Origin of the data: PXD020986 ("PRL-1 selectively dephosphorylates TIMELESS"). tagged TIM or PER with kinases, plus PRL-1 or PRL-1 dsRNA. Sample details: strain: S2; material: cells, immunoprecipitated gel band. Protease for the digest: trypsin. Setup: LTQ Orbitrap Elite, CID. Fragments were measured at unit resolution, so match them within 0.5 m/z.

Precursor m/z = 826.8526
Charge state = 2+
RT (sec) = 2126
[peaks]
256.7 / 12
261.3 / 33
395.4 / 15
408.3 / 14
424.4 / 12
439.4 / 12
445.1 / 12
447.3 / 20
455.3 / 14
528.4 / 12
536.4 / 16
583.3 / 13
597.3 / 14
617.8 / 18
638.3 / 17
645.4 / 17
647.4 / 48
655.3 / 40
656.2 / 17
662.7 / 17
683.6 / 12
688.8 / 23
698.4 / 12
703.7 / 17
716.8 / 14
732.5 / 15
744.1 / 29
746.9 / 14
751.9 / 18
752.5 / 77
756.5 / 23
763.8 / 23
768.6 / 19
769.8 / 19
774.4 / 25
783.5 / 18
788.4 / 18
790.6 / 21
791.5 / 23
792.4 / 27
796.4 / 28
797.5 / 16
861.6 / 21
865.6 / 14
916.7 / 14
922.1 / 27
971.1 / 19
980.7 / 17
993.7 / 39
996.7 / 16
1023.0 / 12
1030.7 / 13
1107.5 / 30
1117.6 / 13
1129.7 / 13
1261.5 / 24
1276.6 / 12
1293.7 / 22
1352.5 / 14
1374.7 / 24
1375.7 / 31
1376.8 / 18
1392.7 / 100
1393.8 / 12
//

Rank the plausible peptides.
NYNSGSGGQQNWVQN, very strong

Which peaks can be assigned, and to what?
261.3 (y2), 788.4 (y6), 916.7 (y7), 1030.7 (y9), 1117.6 (y10), 1261.5 (y12), 1375.7 (y13), 536.4 (b5), 865.6 (b9), 1107.5 (b11), 1293.7 (b12), 1392.7 (b13), 528.4 (y4-H2O), 1276.6 (b12-NH3), 1374.7 (b13-H2O), 1376.8 (y13 13C), 1393.8 (b13 13C)

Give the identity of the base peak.
That's b13 at m/z 1392.7, in other words the first 13 residues (NYNSGSGGQQNWV), charge 1+.